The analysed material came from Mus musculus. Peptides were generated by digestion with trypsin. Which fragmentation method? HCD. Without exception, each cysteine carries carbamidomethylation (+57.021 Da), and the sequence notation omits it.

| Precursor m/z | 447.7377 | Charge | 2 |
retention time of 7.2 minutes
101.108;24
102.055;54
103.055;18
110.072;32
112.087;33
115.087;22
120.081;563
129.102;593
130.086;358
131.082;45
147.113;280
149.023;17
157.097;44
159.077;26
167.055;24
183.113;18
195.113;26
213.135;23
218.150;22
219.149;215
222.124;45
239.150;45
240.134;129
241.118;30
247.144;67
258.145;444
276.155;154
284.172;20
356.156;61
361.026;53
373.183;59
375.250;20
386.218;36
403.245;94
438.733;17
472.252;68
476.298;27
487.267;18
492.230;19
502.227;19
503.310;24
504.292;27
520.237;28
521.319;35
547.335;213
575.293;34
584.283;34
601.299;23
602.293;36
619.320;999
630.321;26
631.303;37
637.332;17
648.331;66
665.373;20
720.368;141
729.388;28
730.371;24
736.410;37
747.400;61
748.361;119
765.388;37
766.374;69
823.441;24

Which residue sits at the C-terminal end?
It is lysine (K).

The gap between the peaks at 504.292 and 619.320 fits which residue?
The step is 115.028; aspartate (D) has residue mass 115.027 and matches it.

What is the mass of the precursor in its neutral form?
By the relation M = (m/z − 1.00728) × 2, M is 893.461 Da.

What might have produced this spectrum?
  FVRTDEK | 0.99

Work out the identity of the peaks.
{"101.108": "K immonium", "102.055": "E immonium", "112.087": "R-NH3 immonium", "120.081": "F immonium", "129.102": "y1-H2O", "130.086": "y1-NH3", "147.113": "y1", "219.149": "a2", "247.144": "b2", "258.145": "y2-H2O", "276.155": "y2", "373.183": "internal-RTD", "375.250": "a3", "386.218": "b3-NH3", "403.245": "b3", "438.733": "precursor-H2O++", "472.252": "internal-VRTD", "476.298": "a4", "487.267": "b4-NH3", "492.230": "y4", "502.227": "internal-RTDE", "504.292": "b4", "602.293": "b5-NH3", "619.320": "b5", "630.321": "y5-H2O", "631.303": "y5-NH3", "648.331": "y5", "720.368": "a6", "729.388": "y6-H2O", "730.371": "y6-NH3", "747.400": "y6", "748.361": "b6"}

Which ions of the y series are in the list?
y1, y2, y4, y5 and y6.

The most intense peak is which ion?
m/z 619.320 corresponds to b5, i.e. the first 5 residues (FVRTD), charge 1+.